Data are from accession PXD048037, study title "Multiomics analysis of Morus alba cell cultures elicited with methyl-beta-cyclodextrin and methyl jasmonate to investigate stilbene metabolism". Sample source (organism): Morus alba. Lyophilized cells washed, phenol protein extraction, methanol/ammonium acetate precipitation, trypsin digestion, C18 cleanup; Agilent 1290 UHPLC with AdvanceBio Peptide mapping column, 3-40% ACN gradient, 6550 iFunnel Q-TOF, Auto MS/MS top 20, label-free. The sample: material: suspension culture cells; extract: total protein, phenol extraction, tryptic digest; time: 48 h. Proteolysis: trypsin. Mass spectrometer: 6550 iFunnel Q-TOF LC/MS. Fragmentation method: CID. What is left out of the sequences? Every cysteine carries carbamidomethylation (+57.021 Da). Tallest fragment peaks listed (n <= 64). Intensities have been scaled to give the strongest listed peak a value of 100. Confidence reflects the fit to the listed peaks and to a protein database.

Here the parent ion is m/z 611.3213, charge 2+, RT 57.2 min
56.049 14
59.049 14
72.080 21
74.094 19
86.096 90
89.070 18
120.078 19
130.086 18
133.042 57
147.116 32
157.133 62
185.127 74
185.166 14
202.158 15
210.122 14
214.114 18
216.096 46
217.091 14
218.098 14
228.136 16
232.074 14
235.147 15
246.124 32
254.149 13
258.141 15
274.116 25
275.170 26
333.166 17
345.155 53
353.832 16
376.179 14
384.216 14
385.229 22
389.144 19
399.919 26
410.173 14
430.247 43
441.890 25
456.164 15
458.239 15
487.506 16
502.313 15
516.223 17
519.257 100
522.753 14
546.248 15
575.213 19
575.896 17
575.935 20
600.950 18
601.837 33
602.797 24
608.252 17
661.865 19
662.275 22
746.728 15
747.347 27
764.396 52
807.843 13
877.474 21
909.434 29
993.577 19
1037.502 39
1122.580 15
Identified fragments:
275.170	y2
764.396	y6
877.474	y7
1037.502	y8
519.257	y8^2
185.127	b2
345.155	b3
458.239	b4
130.086	y1-17
258.141	y2-17
157.133	a2
430.247	a4
602.797	p-17^2
389.144	CID internal
86.096	immonium L/I
120.078	immonium F
133.042	immonium C(cam)
Candidates, best first: {"IACIDFNLQK": "90%"}
Modifications: only the fixed ones | Elemental formula: C54H88N14O16S | Theoretical neutral mass: 1220.6223 Da | Mass error: +4.7 ppm | Matched intensity: 45% | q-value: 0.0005 | Measured neutral mass: 1220.628 Da